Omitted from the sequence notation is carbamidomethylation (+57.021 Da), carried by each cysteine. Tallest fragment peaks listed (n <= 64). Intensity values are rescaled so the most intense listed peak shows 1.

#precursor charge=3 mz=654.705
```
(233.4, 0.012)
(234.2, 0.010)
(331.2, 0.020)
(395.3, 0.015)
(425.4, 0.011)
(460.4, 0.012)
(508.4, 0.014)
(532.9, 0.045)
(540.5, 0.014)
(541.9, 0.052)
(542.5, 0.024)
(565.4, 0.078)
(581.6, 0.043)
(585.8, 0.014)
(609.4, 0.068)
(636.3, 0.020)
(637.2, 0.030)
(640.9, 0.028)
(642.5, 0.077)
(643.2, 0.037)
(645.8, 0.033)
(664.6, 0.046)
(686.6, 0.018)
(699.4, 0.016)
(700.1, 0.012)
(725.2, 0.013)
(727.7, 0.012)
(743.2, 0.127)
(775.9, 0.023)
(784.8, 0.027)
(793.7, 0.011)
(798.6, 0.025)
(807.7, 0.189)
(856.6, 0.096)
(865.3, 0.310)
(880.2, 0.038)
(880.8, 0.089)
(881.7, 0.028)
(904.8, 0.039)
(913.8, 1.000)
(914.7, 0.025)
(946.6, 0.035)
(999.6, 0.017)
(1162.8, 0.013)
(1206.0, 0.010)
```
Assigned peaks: b3-H2O 331.2, b9++ 541.9, y5 565.4, b11-H2O++ 640.9, y6 664.6, y13++ 743.2, b14++ 784.8, y14-H2O++ 798.6, y14++ 807.7, y15++ 865.3, b16-H2O++ or y8 880.8, y16-H2O++ 904.8, y16++ 913.8
Peptide: K(+8.01)PDEIR(+10.01)PLDSEVGILPR(+10.01)
Estimated probability: 99%
Calculated monoisotopic mass: 1961.0940 Da; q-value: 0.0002; Source protein: Polyribonucleotide nucleotidyltransferase (pnp, A6QGH3); Taxon: Staphylococcus aureus; Neutral mass: 1961.093 Da

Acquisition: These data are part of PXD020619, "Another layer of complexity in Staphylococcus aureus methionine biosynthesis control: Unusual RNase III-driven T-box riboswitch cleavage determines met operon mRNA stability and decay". Species of origin: Staphylococcus aureus subsp. aureus str. Newman. Experimental condition: strain: Newman; material: cells; medium: chemically defined medium without methionine; treatment: methionine addition after methionine deprivation; dose: 10 mM methionine. Proteolysis was carried out with trypsin. Fragments were measured at unit resolution, so match them within 0.5 m/z.